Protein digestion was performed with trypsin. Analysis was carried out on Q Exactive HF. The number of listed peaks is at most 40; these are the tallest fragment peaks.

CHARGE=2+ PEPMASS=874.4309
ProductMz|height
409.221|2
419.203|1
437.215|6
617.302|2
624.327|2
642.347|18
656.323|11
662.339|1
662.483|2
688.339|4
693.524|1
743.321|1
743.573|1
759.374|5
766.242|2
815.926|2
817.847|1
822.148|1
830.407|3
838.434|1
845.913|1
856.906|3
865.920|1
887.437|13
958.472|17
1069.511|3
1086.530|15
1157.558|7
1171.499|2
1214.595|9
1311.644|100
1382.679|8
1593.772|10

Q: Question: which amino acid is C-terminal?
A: Residue: arginine (R).

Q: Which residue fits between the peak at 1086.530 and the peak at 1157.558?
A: Gap 71.028: alanine (A), residue mass 71.037.

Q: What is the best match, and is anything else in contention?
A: {"GPGGPAPGAQAGAAAGAGQER": "almost certain, 99%"}

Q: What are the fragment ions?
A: a6 = 409.221, b6-18 = 419.203, b6 = 437.215, y6 = 617.302, y15(2+) = 656.323, y7 = 688.339, y8 = 759.374, y9 = 830.407, y20(2+) = 845.913, precursor-17(2+) = 865.920, y10 = 887.437, y11 = 958.472, y12-17 = 1069.511, y12 = 1086.530, y13 = 1157.558, y14 = 1214.595, y15 = 1311.644, y16 = 1382.679, y19 = 1593.772